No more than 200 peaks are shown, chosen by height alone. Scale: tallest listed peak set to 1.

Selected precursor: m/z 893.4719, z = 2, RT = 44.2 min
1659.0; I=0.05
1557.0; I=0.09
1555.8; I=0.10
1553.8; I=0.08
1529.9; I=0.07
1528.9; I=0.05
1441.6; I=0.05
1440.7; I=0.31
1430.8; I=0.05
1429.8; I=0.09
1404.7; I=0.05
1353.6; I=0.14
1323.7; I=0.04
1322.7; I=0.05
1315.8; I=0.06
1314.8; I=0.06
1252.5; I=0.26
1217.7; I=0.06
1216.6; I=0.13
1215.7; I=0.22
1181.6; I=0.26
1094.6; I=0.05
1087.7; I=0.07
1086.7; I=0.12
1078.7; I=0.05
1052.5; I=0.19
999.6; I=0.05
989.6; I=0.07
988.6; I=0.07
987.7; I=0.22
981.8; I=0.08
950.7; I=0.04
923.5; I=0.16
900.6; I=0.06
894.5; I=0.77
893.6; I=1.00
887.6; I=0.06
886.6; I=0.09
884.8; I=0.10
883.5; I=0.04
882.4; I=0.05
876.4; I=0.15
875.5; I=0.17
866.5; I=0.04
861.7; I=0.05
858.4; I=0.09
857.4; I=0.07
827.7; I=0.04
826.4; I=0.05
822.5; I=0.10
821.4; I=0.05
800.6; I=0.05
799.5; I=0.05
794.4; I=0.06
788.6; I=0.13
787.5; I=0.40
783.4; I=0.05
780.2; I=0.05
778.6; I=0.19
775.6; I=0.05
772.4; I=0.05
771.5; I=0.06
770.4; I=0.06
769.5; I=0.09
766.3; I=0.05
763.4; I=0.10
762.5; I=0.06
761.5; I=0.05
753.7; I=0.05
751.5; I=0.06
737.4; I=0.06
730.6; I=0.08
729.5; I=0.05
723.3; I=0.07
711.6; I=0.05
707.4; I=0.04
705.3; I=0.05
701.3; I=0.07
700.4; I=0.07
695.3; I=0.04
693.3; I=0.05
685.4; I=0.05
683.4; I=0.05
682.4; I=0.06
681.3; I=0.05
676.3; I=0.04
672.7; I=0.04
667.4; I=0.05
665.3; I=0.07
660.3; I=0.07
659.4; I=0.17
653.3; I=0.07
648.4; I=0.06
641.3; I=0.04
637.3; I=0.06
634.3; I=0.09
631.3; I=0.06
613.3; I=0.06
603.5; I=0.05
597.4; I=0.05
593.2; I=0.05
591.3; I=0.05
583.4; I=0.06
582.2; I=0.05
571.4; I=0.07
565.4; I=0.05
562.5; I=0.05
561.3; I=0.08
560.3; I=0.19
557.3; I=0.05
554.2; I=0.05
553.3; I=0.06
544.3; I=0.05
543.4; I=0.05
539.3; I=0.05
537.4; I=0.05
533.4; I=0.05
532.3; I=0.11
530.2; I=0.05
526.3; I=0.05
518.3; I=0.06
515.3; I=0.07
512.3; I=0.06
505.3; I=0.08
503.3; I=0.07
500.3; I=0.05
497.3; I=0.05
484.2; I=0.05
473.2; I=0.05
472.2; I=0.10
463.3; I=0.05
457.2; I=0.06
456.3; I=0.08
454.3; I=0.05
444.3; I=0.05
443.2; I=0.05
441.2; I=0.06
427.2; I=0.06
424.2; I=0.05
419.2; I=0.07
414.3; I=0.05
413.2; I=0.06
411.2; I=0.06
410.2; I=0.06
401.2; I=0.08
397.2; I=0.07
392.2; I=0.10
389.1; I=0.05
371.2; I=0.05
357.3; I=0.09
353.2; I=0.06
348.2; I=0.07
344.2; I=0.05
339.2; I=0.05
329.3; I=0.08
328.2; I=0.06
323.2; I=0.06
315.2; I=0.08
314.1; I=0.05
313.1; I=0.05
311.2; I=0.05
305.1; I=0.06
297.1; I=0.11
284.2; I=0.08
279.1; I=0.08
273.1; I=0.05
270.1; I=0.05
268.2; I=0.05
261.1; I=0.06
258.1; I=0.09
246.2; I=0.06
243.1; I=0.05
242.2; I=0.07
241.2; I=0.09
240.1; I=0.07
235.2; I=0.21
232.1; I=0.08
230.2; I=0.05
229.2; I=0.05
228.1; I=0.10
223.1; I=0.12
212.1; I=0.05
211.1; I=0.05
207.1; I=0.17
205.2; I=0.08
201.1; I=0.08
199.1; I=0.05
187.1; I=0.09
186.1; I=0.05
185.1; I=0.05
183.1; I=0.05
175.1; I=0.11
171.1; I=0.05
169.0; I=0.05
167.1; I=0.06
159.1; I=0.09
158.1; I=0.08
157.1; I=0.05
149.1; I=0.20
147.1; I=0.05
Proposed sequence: KEVDVEVTVPSAPPYR
Conf.: almost certain, 99%
PTMs: none; Chemical formula: C80H128N20O26; Intensity explained: 20%; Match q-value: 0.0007; Protein: IQ calmodulin-binding protein (Tb11.1220, Q4FKC2); Location: 404-419; Organism: Trypanosoma brucei; Order not shown by the fragments: K1-E2, P10-A12, P13-Y15
Fragment matches:
787.5: y7
1215.7: y11
987.7: y9
788.6: y7 iso1
1216.6: y11 iso1
1086.7: y10
175.1: y1
532.3: y4
472.2: b4
884.8: prec-H2O(2+)
886.6: y8
258.1: b2
241.2: b2-NH3
1429.8: y13
357.3: b3
329.3: a3
571.4: b5
515.3: y4-NH3
240.1: b2-H2O
988.6: y9 iso1
1087.7: y10 iso1
700.4: b6
553.3: b5-H2O
1314.8: y12
682.4: b6-H2O
900.6: b8
887.6: y8 iso1
1315.8: y12 iso1
999.6: b9
799.5: b7
339.2: b3-H2O
543.4: a5
1528.9: y14
454.3: b4-H2O
1078.7: b10-H2O

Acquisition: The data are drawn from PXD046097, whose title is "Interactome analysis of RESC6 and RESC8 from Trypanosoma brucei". Species sampled: Trypanosoma brucei. The study asks how the organizer protein RESC14 shapes protein interactions within the RNA editing substrate binding complex in Trypanosoma brucei mitochondria. RESC6 and RESC8 were TurboID-tagged in a RESC14 RNAi background, biotinylated mitochondrial proteins were pulled down with streptavidin, and the parental 29-13 cells served as the negative control. Experimental condition: strain: procyclic form 29-13; material: mitochondrial extract; extract: streptavidin pulldown of biotinylated proteins; genotype: RESC6-TurboID, RESC14 RNAi. The peptides result from digestion with trypsin. The instrument was Orbitrap Fusion Lumos, and the fragmentation method was HCD. Low-resolution MS/MS; allow 0.5 m/z on fragment masses.